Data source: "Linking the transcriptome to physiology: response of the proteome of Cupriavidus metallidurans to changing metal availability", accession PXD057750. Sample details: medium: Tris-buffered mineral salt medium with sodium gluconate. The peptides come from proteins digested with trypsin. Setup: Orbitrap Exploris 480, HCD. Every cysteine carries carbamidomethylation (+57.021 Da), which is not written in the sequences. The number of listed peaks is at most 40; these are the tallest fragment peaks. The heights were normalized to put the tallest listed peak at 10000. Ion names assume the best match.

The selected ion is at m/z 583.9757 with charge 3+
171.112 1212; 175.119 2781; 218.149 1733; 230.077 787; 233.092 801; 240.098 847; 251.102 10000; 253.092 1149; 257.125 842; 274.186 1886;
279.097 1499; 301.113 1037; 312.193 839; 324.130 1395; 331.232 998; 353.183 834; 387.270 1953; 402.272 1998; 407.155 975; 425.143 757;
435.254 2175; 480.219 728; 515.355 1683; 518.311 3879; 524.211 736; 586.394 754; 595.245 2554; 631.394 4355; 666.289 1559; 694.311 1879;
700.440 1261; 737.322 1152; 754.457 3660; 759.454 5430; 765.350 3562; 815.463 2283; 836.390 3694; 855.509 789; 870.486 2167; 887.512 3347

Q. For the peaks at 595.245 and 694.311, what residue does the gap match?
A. A gap of 99.066 fits valine (V), residue mass 99.068.

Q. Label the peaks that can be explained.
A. 171.112 (b2), 218.149 (y2), 301.113 (int(DNA)), 331.232 (y3), 402.272 (y4), 425.143 (int(DGHD)), 480.219 (b5), 515.355 (y5), 586.394 (y6), 595.245 (b6), 694.311 (b7), 700.440 (y7), 765.350 (b8), 815.463 (y8), 836.390 (b9)

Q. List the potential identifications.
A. AVDGHDVAAVDNAIALAK, probability 99%
Probable second peptide in the scan: DYQQLMIVR, charge 2, m/z 583.31; its peaks: 175.119 (y1), 274.186 (y2), 279.097 (b2), 387.270 (y3), 407.155 (b3), 518.311 (y4), 631.394 (y5), 759.454 (y6), 887.512 (y7)